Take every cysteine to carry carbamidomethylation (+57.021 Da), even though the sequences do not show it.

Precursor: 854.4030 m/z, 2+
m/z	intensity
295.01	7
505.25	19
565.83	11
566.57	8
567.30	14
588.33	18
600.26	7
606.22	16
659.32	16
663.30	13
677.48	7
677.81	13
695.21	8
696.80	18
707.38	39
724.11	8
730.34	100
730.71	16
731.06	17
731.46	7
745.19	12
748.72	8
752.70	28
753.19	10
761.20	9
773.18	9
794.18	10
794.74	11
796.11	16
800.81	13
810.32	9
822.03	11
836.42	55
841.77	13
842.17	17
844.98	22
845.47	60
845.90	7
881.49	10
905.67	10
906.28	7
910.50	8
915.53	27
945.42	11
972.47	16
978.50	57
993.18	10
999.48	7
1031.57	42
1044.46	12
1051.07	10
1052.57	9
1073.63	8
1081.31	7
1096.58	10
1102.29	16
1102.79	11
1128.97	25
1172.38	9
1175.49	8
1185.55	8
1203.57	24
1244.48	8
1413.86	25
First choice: [+27.9949]-EHPLTAWDPQATTGR 85%
PTMs: formylation on the N-terminus | Monoisotopic mass: 1706.8012 Da | Matched intensity: 35% | Precursor neutral mass: 1706.791 Da | Stretches of unproven order: E1-H2, P3-T5, W7-D8, P9-R15
Peak annotations:
y7: 730.34
b8: 978.50
y9: 1031.57
y13(2+): 707.38
y13: 1413.86
y11 or b10: 1203.57
b4 or y5: 505.25
b5-18: 588.33
b6-18: 659.32
b5: 606.22
y10: 1102.79
b2: 295.01
b6: 677.48

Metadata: This sample is of Prymnesium parvum origin. Sample conditions: strain: 12B1; material: lyophilized cell pellet; extract: tryptic peptides (urea/SDS lysate). Protein cleavage by trypsin. The instrument was Orbitrap Fusion, and the fragmentation method was CID. MS2 resolution: low (0.5 m/z tolerance).